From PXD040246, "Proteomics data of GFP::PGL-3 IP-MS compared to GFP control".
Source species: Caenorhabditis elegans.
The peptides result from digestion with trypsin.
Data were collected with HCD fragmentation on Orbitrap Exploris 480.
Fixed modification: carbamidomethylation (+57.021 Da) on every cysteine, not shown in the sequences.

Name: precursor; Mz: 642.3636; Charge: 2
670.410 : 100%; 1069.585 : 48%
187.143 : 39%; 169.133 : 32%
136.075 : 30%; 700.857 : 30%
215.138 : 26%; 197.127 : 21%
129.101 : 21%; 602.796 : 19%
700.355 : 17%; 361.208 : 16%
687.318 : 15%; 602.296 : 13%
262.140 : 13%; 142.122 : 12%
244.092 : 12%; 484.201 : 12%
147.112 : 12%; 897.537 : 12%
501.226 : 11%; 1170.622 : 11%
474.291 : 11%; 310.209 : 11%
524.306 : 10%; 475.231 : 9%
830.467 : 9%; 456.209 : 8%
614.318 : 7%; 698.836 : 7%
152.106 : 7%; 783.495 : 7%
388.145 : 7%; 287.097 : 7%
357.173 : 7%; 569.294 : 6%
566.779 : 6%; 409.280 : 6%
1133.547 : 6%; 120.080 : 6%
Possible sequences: {"LTGDNIPVIVDK": "very high"}
Modified residues: none; Monoisotopic mass: 1282.7133 Da; Precursor mass error: -0.5 ppm; Bonds covered: 9 of 11; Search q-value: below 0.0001; Taxon: Caenorhabditis elegans; Observed mass: 1282.713 Da; Order not fixed by the main ion series: G3-D4, P7-V8
Peak annotations: 147.112 [y1 +K], 262.140 [y2 +D], 361.208 [y3 +V], 474.291 [y4 +I], 670.410 [y6 +PV], 783.495 [y7 +I], 897.537 [y8 +N], 1069.585 [y10 +GD], 1170.622 [y11 +T], 215.138 [b2 +LT], 501.226 [b5 +GDN], 614.318 [b6 +I], 129.101 [y1-H2O], 197.127 [b2-H2O], 484.201 [b5-NH3], 187.143 [a2], 287.097 [GDN internal], 310.209 [IPV internal], 388.145 [TGDN internal], 409.280 [PVIV internal], 524.306 [PVIVD internal]